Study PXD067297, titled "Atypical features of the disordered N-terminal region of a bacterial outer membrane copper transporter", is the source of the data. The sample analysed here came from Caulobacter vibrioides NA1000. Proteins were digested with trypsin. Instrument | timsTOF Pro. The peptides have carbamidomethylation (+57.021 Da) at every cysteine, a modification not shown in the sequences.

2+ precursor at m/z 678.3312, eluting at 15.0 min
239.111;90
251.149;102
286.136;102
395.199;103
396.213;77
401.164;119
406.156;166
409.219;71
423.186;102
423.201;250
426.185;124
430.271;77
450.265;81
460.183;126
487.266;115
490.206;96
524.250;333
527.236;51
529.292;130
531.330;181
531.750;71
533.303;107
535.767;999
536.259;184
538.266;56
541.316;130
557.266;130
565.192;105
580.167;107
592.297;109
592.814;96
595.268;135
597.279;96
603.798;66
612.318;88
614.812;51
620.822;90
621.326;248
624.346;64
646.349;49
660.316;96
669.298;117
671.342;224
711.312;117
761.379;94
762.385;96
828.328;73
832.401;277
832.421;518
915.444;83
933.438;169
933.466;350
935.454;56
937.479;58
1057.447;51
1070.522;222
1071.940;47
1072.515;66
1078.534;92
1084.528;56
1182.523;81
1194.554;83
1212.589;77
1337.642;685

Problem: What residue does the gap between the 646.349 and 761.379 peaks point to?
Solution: It works out to 115.030, which fits aspartate (D) (residue mass 115.027).

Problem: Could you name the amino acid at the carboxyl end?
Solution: R, arginine.

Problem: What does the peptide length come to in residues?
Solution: Length: 12 residues.

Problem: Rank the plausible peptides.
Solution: DGLHTADDLKDR (almost certain, 99%)

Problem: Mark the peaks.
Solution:
m/z 531.330: y4
m/z 646.349: y5 +D
m/z 761.379: y6 +D
m/z 832.421: y7 +A
m/z 933.466: y8 +T
m/z 1070.522: y9 +H
m/z 535.767: y9++
m/z 592.297: y10++ +L
m/z 620.822: y11++ +G
m/z 286.136: b3 +DGL
m/z 423.201: b4 +H
m/z 524.250: b5 +T
m/z 915.444: y8-H2O
m/z 409.219: GLHT internal

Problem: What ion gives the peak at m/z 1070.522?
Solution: The ion at m/z 1070.522 is y9, corresponding to the last 9 residues (HTADDLKDR), charge 1+.

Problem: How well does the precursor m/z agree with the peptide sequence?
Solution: The theoretical value, m/z 678.3311, yields a relative error of +0.1 ppm.